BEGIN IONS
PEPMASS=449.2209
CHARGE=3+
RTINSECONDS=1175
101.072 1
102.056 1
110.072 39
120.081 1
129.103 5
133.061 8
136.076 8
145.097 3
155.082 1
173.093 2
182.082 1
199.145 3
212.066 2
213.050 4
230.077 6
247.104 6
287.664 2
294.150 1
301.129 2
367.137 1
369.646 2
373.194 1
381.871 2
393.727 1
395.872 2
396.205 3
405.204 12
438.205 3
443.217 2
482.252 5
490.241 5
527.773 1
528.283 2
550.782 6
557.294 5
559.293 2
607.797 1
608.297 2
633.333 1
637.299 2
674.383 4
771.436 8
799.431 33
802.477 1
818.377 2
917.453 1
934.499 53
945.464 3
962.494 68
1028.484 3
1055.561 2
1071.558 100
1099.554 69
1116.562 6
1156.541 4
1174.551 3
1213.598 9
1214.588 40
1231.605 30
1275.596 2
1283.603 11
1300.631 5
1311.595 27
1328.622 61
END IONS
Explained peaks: [(133.061, "y1 +N"), (247.104, "y2 +N"), (287.664, "b4^2+"), (799.431, "b6 +PQ"), (962.494, "b7 +Y"), (1099.554, "b8 +H"), (1213.598, "b9 +N"), (230.077, "y2-NH3"), (367.137, "y3-NH3"), (557.294, "b4-NH3"), (945.464, "b7-NH3"), (771.436, "a6"), (934.499, "a7"), (1071.558, "a8"), (443.217, "prec-H2O^3+"), (101.072, "immonium Q"), (110.072, "immonium H"), (120.081, "immonium F"), (136.076, "immonium Y")]
Candidates:
- RRFNPQYHNN [0.99]
Elemental formula: C58H84N22O16; Calculated mass: 1344.6436 Da; Matched intensity: 60%; Cleavages seen: 5 of 9; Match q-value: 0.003; Protein match: SPATS2-like protein (SPATS2L, Q9NUQ6); Residues: 435-444; Protein's organism: Homo sapiens; Residues the ladder does not order: R1-N4, P5-Q6
Likely also present: ATEQVGQHKDAY (3+), giving b2 173.093, y1 182.082, y7 818.377, y8 917.453, y10 1174.551, y11 1275.596

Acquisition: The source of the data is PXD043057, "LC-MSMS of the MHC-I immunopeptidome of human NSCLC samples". The origin of the sample is Homo sapiens. Conditions of this sample: material: lung tumor tissue; clinical group: non-small cell lung carcinoma; extract: MHC class I immunoprecipitation (W6/32), eluted peptides. No enzymatic digestion preceded the measurement of these peptides. Analysis was carried out on orbitrap.